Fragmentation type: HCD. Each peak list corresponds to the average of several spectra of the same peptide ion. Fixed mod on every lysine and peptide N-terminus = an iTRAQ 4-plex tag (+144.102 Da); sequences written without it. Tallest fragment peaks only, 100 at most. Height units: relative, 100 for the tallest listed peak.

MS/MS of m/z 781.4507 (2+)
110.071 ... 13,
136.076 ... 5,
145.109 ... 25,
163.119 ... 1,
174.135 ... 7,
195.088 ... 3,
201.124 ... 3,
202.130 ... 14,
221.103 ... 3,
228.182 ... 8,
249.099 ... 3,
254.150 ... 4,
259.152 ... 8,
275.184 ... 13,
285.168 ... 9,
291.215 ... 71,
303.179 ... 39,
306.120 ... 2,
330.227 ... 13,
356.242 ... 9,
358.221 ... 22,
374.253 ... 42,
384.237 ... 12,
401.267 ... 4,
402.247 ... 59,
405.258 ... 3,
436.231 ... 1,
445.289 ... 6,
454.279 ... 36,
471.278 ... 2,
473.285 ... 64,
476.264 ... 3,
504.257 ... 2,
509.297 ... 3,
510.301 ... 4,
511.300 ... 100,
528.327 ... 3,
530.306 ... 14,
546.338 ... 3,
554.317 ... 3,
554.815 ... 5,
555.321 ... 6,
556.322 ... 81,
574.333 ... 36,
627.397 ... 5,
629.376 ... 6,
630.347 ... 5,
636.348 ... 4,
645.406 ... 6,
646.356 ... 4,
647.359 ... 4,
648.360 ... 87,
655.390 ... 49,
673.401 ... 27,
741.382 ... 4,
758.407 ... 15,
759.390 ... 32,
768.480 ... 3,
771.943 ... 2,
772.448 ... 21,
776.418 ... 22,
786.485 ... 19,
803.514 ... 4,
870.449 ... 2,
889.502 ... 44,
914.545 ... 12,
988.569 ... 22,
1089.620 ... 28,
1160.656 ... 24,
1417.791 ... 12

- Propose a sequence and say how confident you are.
  GTVATVIQHGYK (very strong, 99%)

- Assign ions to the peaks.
  110.071 [imm(H)], 136.076 [imm(Y)], 145.109 [cleaved tag], 174.135 [a1], 195.088 [int HG], 201.124 [int TV], 202.130 [b1], 275.184 [a2], 285.168 [b2-H2O], 291.215 [y1], 303.179 [b2], 374.253 [a3], 384.237 [b3-H2O], 402.247 [b3], 436.231 [int IQHG], 445.289 [a4], 454.279 [y2], 473.285 [b4], 511.300 [y3], 546.338 [a5], 554.815 [b10^2], 555.321 [b10^2 iso1], 556.322 [b5-H2O], 574.333 [b5], 630.347 [y4-H2O], 636.348 [b11^2], 645.406 [a6], 648.360 [y4], 655.390 [b6-H2O], 673.401 [b6], 759.390 [y5-NH3], 768.480 [b7-H2O], 772.448 [precursor-H2O^2], 776.418 [y5], 786.485 [b7], 889.502 [y6], 914.545 [b8], 988.569 [y7], 1089.620 [y8], 1160.656 [y9]

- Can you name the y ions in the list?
  y1, y2, y3, y4, y5, y6, y7, y8 and y9.